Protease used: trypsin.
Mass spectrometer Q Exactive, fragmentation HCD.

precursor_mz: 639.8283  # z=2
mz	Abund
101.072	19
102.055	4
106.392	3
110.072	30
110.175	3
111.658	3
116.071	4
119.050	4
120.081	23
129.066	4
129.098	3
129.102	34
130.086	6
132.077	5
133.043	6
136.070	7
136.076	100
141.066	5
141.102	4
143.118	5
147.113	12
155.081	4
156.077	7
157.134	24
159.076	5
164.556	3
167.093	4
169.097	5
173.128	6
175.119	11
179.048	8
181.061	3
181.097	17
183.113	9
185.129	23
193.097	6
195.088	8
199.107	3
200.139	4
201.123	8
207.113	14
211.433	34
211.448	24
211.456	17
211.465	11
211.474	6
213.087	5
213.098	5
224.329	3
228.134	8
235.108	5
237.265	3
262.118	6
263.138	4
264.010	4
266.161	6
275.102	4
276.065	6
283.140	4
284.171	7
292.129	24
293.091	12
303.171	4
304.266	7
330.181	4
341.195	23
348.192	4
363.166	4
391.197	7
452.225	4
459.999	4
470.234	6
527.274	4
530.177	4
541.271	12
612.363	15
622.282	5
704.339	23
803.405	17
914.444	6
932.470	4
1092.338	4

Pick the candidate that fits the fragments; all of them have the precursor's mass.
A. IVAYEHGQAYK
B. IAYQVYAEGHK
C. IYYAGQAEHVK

Best fit: B
Compare the matched b and y ions: 1 for A, 9 for B and 1 for C.

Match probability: 99%
Labelled peaks: {"y1+ +K": 147.113, "y2+ +H": 284.171, "y3+ +G": 341.195, "y4+ +E": 470.234, "y5+ +A": 541.271, "y6+ +Y": 704.339, "y7+ +V": 803.405, "b2+ +IA": 185.129, "b3+ +Y": 348.192, "y1-H2O+": 129.102, "y1-NH3+": 130.086, "y2-H2O+": 266.161, "y4-H2O+": 452.225, "y8-NH3+": 914.444, "b3-H2O+": 330.181, "a2+": 157.134, "AYQ internal": 363.166, "YQV internal": 391.197, "Q immonium": 101.072, "E immonium": 102.055, "H immonium": 110.072, "Y immonium": 136.076}